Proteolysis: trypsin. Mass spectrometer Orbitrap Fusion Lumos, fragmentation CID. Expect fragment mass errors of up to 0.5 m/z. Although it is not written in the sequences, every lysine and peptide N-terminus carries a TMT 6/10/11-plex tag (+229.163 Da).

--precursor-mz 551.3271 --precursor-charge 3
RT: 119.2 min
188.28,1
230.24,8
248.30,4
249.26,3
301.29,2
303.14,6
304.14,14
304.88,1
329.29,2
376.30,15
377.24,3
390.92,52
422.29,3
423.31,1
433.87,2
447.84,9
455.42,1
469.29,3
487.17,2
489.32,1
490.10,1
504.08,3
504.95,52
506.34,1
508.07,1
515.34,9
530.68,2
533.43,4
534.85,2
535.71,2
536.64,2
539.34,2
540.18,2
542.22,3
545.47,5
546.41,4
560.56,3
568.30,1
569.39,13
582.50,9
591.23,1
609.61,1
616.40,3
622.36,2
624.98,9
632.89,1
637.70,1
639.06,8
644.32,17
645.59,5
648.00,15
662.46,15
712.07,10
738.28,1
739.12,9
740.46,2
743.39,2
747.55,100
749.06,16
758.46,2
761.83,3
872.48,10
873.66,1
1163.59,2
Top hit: VGEEVEIVGIK + a sodium ion in place of a proton (+21.982 Da) (site open) 0.90
Precursor neutral mass: 1650.959 Da
Annotated peaks:
188.28,1 ?
230.24,8 ?
248.30,4 ?
249.26,3 ?
301.29,2 ?
303.14,6 ?
304.14,14 ?
304.88,1 ?
329.29,2 b1
376.30,15 y1
377.24,3 y1 M+1
390.92,52 ?
422.29,3 ?
423.31,1 ?
433.87,2 ?
447.84,9 b6^2+
455.42,1 ?
469.29,3 ?
487.17,2 ?
489.32,1 ?
490.10,1 ?
504.08,3 ?
504.95,52 y7^2+
506.34,1 ?
508.07,1 ?
515.34,9 b3
530.68,2 ?
533.43,4 ?
534.85,2 ?
535.71,2 ?
536.64,2 ?
539.34,2 ?
540.18,2 ?
542.22,3 ?
545.47,5 ?
546.41,4 ?
560.56,3 y8-H2O^2+
568.30,1 ?
569.39,13 y8^2+
582.50,9 b9^2+
591.23,1 ?
609.61,1 ?
616.40,3 a4
622.36,2 ?
624.98,9 y9-H2O^2+
632.89,1 ?
637.70,1 ?
639.06,8 b10^2+
644.32,17 b4
645.59,5 y4
648.00,15 ?
662.46,15 y10^2+
712.07,10 ?
738.28,1 ?
739.12,9 ?
740.46,2 ?
743.39,2 b5
747.55,100 ?
749.06,16 ?
758.46,2 y5
761.83,3 ?
872.48,10 ?
873.66,1 ?
1163.59,2 ?